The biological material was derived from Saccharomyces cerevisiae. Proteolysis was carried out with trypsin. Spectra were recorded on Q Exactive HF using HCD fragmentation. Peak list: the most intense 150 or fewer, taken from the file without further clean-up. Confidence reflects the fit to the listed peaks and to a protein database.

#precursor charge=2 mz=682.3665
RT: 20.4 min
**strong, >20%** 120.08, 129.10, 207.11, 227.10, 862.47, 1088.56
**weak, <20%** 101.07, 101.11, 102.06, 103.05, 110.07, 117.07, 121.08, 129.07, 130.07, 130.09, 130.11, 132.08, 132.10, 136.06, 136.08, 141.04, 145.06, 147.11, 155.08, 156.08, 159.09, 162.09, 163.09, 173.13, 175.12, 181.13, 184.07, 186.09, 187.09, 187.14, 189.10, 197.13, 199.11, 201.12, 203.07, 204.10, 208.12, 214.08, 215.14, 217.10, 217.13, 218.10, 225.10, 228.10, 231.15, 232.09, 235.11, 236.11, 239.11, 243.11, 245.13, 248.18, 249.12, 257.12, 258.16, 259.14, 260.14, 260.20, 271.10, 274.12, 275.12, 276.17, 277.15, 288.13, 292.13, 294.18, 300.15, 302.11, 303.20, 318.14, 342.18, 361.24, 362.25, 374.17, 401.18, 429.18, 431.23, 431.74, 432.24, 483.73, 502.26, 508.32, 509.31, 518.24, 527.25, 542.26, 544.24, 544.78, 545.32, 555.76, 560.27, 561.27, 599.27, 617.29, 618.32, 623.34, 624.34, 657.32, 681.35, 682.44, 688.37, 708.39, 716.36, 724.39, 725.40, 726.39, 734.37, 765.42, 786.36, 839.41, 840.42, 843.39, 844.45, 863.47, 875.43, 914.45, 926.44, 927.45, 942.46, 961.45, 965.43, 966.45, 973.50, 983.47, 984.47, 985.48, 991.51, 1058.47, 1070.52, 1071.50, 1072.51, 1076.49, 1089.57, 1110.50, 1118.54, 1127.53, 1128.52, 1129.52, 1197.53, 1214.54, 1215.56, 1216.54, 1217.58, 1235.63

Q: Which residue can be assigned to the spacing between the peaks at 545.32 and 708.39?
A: The interval measures 163.07 and matches tyrosine (Y), residue mass 163.06.

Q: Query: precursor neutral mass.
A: That works out to 1362.718 Da: (m/z − 1.00728) × 2.

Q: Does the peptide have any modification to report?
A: No reportable modification.

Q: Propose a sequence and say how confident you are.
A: KFPEPGYLEGVK (prob. 0.99)

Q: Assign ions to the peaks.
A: 147.11 y_1, 303.20 y_3, 545.32 y_5, 708.39 y_6, 765.42 y_7, 862.47 y_8, 431.74 y_8++, 991.51 y_9, 1088.56 y_10, 544.78 y_10++, 1235.63 y_11, 618.32 y_11++, 276.17 b_2, 502.26 b_4, 129.10 y_1-H2O, 130.09 y_1-NH3, 973.50 y_9-H2O, 258.16 b_2-H2O, 259.14 b_2-NH3, 101.11 a_1, 248.18 a_2, 300.15 int LEG, 318.14 int PGY, 374.17 int FPE, 431.23 int PGYL, 544.24 int PEPGY, 560.27 int PGYLE, 617.29 int PGYLEG, 102.06 immonium E, 120.08 immonium F, 136.08 immonium Y, 121.08 immonium F isotope, 130.11 y_1-H2O isotope, 432.24 y_8++ isotope, 863.47 y_8 isotope, 1089.57 y_10 isotope

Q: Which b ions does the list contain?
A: b2 and b4.

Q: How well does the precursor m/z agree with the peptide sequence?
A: The expected m/z is 682.3665, making the error +0.1 ppm.